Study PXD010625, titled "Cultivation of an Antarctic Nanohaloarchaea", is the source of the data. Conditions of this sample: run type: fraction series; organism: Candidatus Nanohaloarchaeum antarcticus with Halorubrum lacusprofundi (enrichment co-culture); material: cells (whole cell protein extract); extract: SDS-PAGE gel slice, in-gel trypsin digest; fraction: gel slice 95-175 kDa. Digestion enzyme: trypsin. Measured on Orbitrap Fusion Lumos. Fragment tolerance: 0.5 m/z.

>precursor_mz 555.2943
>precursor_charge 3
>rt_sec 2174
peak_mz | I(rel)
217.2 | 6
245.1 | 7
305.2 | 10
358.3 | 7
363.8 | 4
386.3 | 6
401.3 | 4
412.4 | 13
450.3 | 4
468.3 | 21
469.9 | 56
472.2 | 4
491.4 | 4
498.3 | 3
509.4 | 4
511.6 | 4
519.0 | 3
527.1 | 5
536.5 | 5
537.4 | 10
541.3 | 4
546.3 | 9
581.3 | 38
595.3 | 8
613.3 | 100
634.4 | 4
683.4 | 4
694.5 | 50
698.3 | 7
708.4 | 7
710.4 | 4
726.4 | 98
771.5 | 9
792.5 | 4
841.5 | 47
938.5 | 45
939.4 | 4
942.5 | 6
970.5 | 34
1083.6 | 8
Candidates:
1) ERDPDLPFILYTGK: 99%
Monoisotopic mass: 1662.8617 Da
Mass error: -0.4 ppm
Backbone bonds with an ion: 9 of 13
Measured neutral mass: 1662.861 Da
Order not fixed by the main ion series: E1-D3, T12-K14
Ions assigned:
305.2 → y3
363.8 → b6++
401.3 → b3
412.4 → b7++
450.3 → y4-H2O
468.3 → y4
469.9 → y8++
498.3 → b4
581.3 → y5
595.3 → b5-H2O
613.3 → b5
694.5 → y6
698.3 → a6
708.4 → b6-H2O
726.4 → b6
841.5 → y7
938.5 → y8
939.4 → y8 M+1
970.5 → b8
1083.6 → b9